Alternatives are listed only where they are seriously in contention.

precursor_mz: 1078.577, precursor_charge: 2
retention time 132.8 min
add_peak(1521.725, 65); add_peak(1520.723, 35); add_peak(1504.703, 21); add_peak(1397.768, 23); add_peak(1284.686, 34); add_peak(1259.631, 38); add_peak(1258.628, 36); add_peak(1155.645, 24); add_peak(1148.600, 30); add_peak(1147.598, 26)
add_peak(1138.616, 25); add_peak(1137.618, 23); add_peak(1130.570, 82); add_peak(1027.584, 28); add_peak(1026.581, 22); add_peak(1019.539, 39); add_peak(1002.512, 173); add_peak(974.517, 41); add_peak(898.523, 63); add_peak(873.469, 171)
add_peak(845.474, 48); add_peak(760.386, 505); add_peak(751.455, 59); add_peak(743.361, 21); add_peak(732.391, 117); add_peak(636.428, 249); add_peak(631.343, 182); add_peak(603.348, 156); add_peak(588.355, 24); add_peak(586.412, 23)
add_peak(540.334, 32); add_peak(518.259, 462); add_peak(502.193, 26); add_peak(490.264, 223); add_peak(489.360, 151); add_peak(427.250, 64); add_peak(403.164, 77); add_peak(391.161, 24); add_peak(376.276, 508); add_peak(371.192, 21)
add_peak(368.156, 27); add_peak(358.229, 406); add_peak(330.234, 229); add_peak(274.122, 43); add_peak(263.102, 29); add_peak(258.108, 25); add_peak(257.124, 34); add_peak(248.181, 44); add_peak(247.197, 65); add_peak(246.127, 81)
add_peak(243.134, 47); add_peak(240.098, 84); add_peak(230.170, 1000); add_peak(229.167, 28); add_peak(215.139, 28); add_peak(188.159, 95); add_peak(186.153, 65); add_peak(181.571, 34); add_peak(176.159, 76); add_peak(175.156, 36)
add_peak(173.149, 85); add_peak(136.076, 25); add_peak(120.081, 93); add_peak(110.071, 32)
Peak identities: y1 +K(tmt) = 376.28; y2 +L = 489.36; y3 +F = 636.43; y4 +D = 751.46; y5 +F = 898.52; y6 +Q = 1026.58; b1 +(tmt)-Q = 358.23; b2 +C(cam) = 518.26; b3 +I = 631.34; b4 +E = 760.39; b5 +L = 873.47; b6 +E = 1002.51; b7 +Q = 1130.57; b8 +Q = 1258.63; b10 +FD = 1520.72; y7-NH3 = 1137.62; b4-NH3 = 743.36; a1 = 330.23; a2 = 490.26; a3 = 603.35; a4 = 732.39; a5 = 845.47; a6 = 974.52; int. IE-CO = 215.14; int. EQ-H2O = 240.10; int. IE = 243.13; int. C(cam)I-CO = 246.13; int. QQ = 257.12; int. EQ = 258.11; int. FD = 263.10; int. C(cam)I = 274.12; int. LEQ = 371.19; int. QFD = 391.16; int. C(cam)IE = 403.16; immonium F = 120.08; tag ion = 230.17; y6 isotope = 1027.58; y7-NH3 isotope = 1138.62; b8 isotope = 1259.63
ID: (tmt)-QC(cam)IELEQQFDFLK(tmt)
Estimated probability: 99%
Next best: none in contention
Modified residues: a TMT 6/10/11-plex tag on the N-terminus, carbamidomethylation on C2 and a TMT 6/10/11-plex tag on K13
Molecular formula: C92[13C]8H156N20[15N]2O28S
Calculated mass: 2155.1389 Da
Backbone bonds with an ion: 12 of 12
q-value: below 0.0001
Protein: Dr1-associated corepressor (Drap1, Q9D6N5)
Protein positions: 72-84
Order not shown by the fragments: none

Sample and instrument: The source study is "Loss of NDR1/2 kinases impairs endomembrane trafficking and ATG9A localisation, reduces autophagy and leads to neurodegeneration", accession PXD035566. Material from Mus musculus was analysed. Enzyme: trypsin. These are HCD spectra acquired on Orbitrap Eclipse.